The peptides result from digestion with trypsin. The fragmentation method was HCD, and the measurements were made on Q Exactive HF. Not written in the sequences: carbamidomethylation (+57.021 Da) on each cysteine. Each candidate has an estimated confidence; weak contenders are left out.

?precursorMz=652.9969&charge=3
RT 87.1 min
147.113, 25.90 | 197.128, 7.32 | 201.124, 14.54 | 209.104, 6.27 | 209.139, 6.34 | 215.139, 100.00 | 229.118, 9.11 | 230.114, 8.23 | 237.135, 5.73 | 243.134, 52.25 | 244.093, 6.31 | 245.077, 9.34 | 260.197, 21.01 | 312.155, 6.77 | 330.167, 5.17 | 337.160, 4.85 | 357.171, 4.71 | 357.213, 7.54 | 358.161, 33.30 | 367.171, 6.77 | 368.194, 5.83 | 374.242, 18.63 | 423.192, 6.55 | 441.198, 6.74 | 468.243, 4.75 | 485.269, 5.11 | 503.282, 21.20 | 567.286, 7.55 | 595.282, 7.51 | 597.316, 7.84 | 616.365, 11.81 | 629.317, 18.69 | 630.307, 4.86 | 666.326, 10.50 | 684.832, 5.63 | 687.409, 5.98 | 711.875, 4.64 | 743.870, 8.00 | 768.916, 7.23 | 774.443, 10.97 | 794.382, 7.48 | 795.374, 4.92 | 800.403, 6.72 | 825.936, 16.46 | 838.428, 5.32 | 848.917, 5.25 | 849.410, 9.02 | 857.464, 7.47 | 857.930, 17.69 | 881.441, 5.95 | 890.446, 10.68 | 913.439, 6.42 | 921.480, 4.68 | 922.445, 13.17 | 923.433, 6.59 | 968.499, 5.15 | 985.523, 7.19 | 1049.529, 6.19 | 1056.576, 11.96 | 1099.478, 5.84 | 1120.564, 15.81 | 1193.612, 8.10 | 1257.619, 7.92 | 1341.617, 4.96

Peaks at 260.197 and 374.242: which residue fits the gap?
The two peaks differ by 114.045; this matches asparagine (N), residue mass 114.043.

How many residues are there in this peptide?
It contains 17 residues.

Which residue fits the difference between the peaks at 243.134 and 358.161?
Observed 115.027, residue mass 115.027, matched to aspartate (D).

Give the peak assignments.
ion	m/z
a2	215.139
b2	243.134
b3	358.161
y1	147.113
y4	503.282
y2	260.197
y11(2+)	629.317
y3	374.242
y15(2+)	857.930
y10	1120.564
internal DL-28	201.124
y16(2+)	922.445
y10-64	1056.576
y5	616.365
y7	774.443
b8-18	890.446
internal ED	245.077
internal DL	229.118
b15(2+)	849.410
internal TQ	230.114
y13(2+)	743.870
y11	1257.619
y11-64(2+)	597.316
y3-17	357.213
internal TQH	367.171
y14(2+)	800.403
y16-18(2+)	913.439
internal EN	244.093
internal HA	209.104
y9	1049.529
y6	687.409
y12-17(2+)	684.832
y15-18(2+)	848.917
a3	330.167
y4-18	485.269
b12	1341.617
internal QHA	337.160
y8	921.480
y13-64(2+)	711.875

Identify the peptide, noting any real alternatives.
IEDLTQHAQM(ox)SAIENLK (very strong, 99%)

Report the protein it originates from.
Nascent polypeptide-associated complex subunit alpha (icd-2, Q86S66, Caenorhabditis elegans), residues 114 to 130.

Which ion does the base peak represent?
The signal at m/z 215.139 corresponds to a2, namely the first 2 residues (IE), charge 1+, minus CO.

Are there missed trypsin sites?
No, none.

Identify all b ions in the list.
b2, b3, b12 and b15.